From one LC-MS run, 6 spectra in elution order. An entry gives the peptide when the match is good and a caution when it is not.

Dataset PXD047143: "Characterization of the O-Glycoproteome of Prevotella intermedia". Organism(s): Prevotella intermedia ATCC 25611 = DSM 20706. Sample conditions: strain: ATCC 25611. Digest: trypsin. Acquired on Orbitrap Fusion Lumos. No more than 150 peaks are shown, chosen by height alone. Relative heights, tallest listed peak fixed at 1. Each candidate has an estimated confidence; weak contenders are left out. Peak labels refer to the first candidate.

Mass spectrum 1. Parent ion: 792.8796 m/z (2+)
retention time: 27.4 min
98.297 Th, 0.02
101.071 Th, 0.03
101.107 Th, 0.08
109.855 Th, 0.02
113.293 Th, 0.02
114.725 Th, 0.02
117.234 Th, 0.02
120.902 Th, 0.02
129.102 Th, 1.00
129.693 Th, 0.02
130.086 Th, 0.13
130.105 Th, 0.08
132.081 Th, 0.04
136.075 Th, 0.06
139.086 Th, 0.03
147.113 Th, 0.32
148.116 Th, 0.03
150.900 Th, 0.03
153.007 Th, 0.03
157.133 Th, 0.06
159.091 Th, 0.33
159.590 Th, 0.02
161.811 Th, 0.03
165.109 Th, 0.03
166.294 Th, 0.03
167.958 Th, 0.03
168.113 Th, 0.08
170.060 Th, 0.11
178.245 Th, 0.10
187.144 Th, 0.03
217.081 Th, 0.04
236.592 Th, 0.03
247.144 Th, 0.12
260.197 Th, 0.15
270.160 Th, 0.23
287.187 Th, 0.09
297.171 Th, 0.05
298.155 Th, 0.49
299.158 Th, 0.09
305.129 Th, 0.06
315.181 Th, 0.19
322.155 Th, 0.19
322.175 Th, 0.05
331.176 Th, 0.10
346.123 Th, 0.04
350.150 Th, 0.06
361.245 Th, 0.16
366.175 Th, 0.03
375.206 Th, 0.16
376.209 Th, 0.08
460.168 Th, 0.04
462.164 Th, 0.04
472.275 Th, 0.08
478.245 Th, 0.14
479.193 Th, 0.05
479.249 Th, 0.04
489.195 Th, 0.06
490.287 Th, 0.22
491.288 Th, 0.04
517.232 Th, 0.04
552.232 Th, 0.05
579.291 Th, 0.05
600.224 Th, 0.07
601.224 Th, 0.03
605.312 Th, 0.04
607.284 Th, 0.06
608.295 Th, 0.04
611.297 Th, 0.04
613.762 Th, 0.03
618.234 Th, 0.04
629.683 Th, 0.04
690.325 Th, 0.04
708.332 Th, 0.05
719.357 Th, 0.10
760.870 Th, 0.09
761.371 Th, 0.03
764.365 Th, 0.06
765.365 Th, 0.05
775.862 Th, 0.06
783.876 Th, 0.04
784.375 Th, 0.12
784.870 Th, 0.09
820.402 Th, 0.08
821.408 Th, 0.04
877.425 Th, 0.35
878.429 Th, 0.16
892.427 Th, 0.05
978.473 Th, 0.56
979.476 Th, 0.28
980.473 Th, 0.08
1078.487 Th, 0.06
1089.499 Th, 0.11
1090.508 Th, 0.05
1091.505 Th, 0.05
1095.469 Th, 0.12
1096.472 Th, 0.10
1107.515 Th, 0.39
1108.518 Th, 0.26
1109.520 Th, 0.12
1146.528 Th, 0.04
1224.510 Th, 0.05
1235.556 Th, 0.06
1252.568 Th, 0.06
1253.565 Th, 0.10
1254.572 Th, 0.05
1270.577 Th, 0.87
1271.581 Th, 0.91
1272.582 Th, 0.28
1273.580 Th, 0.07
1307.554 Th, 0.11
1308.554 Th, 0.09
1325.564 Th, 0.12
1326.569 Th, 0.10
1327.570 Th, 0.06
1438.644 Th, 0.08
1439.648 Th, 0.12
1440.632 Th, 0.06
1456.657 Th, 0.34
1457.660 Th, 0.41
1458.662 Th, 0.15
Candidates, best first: unidentified

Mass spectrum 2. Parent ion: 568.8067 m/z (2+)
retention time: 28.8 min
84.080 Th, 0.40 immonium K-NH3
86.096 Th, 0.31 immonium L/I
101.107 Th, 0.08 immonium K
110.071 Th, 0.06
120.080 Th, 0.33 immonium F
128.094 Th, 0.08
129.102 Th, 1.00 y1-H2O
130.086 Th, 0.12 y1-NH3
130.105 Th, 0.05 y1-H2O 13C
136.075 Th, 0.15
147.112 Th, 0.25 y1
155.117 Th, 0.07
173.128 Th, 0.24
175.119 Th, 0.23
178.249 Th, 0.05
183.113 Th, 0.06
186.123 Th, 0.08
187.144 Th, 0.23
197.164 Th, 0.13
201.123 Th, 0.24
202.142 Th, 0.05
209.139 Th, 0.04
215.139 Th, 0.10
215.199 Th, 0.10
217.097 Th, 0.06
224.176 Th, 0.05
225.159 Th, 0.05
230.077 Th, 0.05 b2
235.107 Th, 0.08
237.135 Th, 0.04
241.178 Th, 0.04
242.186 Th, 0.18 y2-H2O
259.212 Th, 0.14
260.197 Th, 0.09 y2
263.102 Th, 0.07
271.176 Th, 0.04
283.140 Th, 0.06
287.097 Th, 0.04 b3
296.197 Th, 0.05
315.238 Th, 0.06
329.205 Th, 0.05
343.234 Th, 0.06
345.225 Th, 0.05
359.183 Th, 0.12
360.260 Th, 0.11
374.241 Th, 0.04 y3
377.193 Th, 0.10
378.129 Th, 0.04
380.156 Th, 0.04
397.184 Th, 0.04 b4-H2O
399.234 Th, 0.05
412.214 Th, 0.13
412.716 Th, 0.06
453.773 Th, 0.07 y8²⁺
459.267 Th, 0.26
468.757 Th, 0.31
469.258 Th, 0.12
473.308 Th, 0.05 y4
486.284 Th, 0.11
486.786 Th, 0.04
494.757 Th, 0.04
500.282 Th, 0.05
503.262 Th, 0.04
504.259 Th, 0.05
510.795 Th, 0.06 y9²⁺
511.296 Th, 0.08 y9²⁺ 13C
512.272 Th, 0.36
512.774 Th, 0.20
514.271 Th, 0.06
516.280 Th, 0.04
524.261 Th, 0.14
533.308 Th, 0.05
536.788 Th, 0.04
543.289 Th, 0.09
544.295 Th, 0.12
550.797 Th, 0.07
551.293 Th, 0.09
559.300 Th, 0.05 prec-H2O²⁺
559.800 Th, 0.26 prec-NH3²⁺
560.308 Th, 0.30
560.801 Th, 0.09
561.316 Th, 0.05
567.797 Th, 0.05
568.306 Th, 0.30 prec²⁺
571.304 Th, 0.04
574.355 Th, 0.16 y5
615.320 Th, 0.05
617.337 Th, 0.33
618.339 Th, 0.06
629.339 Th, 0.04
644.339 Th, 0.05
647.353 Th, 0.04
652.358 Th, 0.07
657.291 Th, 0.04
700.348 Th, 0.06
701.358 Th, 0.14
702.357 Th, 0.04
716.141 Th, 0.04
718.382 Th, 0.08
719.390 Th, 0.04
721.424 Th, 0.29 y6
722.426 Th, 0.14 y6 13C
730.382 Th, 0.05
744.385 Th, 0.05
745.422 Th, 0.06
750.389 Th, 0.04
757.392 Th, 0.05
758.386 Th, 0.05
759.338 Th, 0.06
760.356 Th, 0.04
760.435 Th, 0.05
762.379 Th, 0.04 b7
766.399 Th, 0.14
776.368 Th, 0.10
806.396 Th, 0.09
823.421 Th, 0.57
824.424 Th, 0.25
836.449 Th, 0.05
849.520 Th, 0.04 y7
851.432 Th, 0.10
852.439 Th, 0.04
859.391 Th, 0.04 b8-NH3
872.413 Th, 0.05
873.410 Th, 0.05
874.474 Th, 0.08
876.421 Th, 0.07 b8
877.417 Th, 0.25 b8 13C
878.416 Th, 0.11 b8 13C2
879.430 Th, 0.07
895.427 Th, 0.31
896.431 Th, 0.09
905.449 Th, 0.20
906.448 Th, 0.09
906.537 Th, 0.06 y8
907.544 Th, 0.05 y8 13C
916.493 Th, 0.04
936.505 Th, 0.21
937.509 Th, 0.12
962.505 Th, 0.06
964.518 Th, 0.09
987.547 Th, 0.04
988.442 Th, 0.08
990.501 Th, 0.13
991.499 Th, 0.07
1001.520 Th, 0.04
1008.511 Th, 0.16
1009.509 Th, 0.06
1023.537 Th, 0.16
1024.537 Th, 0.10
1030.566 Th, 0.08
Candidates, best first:
- DNGKFTVNIK at M+1, probability 0.80

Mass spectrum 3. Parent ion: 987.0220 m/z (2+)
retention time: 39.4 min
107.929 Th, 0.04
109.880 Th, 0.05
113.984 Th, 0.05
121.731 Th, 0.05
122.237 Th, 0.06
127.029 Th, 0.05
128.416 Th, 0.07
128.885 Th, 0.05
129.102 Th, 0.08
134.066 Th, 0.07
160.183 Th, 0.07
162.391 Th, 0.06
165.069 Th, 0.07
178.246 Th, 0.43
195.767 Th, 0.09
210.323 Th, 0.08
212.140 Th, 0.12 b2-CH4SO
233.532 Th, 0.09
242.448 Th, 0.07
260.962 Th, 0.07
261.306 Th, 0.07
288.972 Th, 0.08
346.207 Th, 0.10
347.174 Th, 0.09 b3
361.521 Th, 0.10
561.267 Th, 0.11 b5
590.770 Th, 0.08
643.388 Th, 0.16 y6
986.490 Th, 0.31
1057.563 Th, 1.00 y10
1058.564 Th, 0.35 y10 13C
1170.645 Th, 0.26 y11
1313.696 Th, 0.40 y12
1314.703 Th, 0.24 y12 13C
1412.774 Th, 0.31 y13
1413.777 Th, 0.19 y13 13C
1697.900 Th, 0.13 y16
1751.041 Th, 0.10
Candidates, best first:
- M[+15.9949]KADVVE[+14.0157]IPTTDVQLGAR, probability 0.40

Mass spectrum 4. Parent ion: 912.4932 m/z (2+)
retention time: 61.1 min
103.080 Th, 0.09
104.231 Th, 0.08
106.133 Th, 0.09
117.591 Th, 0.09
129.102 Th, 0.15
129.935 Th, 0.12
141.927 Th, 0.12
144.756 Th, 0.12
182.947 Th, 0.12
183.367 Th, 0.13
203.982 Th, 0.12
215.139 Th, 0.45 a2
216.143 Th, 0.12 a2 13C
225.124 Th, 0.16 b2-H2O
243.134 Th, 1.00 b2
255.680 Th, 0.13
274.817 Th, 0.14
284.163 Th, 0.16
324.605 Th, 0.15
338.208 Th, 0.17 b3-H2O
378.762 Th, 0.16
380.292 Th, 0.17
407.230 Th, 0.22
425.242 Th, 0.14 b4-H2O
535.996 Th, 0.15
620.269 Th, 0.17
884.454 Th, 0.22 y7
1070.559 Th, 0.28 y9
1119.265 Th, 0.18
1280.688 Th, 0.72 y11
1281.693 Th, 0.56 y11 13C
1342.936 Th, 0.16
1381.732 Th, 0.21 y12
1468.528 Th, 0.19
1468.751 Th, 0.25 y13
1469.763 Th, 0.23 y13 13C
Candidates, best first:
- ELISTPISVFFNIDKT, probability 0.90

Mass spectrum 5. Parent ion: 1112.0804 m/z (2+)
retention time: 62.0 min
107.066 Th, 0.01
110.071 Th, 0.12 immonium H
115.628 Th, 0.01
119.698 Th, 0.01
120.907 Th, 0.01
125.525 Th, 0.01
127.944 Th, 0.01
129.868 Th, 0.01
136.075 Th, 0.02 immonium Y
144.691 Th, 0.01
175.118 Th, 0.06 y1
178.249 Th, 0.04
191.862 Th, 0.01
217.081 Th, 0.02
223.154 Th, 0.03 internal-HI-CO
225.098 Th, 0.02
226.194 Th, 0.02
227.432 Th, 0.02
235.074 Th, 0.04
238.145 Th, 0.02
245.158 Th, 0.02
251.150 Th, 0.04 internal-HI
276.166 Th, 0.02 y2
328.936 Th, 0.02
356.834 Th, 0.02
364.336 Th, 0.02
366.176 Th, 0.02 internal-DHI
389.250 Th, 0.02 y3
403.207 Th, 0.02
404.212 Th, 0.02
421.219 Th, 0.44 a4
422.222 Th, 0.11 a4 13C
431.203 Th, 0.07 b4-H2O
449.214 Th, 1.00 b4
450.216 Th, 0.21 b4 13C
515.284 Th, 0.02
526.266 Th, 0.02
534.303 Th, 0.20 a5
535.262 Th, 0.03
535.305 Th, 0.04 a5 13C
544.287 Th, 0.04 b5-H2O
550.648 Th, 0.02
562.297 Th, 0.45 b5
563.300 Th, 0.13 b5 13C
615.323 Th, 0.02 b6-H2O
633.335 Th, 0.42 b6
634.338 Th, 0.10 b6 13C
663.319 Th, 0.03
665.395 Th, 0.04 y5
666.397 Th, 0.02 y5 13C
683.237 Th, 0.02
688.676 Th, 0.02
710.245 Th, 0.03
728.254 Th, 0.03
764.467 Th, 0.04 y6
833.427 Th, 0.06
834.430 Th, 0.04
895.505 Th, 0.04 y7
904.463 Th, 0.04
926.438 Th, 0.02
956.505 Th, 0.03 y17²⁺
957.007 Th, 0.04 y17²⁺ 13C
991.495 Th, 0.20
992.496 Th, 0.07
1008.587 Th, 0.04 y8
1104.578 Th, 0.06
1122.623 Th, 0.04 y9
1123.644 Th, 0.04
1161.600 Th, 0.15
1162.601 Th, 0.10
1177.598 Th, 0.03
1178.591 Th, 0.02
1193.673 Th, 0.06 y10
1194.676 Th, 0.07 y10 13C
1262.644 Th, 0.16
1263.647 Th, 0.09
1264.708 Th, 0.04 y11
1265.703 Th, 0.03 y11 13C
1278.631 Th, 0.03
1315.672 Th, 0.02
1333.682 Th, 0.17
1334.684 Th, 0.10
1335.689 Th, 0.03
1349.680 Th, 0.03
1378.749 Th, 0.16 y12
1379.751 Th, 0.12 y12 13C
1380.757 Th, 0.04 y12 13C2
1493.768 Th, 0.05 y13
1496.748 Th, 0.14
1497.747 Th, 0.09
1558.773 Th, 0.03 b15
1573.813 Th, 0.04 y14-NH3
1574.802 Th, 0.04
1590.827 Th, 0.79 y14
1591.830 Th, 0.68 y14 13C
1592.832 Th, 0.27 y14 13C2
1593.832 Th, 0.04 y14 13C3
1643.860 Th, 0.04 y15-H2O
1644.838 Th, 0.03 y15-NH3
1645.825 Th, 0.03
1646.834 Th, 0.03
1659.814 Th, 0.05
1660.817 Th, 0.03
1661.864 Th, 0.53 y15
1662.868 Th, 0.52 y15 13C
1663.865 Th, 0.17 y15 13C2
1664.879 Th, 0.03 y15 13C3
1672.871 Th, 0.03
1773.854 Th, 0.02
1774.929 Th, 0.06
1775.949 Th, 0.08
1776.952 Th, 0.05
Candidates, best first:
- [+26.0157]-LGDHIAPDNAANLMVYLLTR, probability 0.90

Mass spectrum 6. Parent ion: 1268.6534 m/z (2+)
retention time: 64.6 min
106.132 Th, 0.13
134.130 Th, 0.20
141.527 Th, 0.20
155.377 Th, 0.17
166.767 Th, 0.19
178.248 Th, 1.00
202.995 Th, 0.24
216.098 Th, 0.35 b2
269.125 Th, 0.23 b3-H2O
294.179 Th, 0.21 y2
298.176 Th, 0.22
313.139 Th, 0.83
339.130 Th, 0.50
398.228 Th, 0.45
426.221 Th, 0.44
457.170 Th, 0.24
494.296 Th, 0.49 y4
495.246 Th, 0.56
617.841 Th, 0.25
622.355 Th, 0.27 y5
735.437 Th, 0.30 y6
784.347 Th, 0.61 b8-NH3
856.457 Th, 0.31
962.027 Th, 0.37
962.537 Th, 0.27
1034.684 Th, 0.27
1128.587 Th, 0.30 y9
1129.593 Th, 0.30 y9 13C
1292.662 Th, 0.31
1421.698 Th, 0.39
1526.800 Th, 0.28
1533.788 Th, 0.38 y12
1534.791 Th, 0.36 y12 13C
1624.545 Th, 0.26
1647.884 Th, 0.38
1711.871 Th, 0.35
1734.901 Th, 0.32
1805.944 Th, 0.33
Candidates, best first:
- QSASEINASLLEYYTEIQSIFK at M+2, probability 0.85